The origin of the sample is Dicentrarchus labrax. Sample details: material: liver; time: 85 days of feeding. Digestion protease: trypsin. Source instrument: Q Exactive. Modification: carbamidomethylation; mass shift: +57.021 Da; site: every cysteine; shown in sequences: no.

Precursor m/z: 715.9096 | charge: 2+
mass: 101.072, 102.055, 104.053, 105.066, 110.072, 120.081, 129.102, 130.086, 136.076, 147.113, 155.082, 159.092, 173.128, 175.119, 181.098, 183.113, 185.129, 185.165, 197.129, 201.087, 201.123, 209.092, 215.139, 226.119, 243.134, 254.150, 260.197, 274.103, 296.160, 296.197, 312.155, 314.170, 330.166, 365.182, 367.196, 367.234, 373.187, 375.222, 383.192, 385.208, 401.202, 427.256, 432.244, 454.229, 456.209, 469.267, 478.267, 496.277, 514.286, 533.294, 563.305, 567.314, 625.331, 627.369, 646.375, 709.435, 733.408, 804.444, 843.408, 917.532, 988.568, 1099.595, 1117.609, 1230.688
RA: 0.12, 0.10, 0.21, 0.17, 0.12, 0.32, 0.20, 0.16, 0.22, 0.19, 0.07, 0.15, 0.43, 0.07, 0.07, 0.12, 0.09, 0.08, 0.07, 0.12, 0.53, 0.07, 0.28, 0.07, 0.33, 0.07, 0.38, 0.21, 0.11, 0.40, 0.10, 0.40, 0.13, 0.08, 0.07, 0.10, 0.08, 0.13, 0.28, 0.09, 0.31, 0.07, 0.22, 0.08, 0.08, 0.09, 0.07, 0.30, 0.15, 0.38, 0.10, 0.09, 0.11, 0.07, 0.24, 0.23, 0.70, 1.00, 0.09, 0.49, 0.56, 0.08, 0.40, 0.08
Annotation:
mz,ion
147.113,y1
260.197,y2
375.222,y3
432.244,y4
533.294,y5
646.375,y6
733.408,y7
804.444,y8
917.532,y9
988.568,y10
1117.609,y11
1230.688,y12
201.123,b2
514.286,b5
627.369,b6
129.102,y1-H2O
130.086,y1-NH3
1099.595,y11-H2O
183.113,b2-H2O
296.197,b3-H2O
496.277,b5-H2O
173.128,a2
185.129,int(AL)
197.129,int(LT-H2O)
201.087,int(EA)
215.139,int(LT)
243.134,int(IE)
274.103,int(TGD)
296.160,int(IEA-H2O)
312.155,int(SIE-H2O)
314.170,int(IEA)
330.166,int(SIE)
385.208,int(EALA)
401.202,int(SIEA)
427.256,int(IEAL)
102.055,imm E
Top hit: LSIEALASLTGDLK
Est. probability: 99%
Mods: none
Theoretical neutral mass: 1429.8028 Da
Error: +1.3 ppm
Taxon: Dicentrarchus labrax
Neutral mass: 1429.805 Da
Stretches of unproven order: L1-S2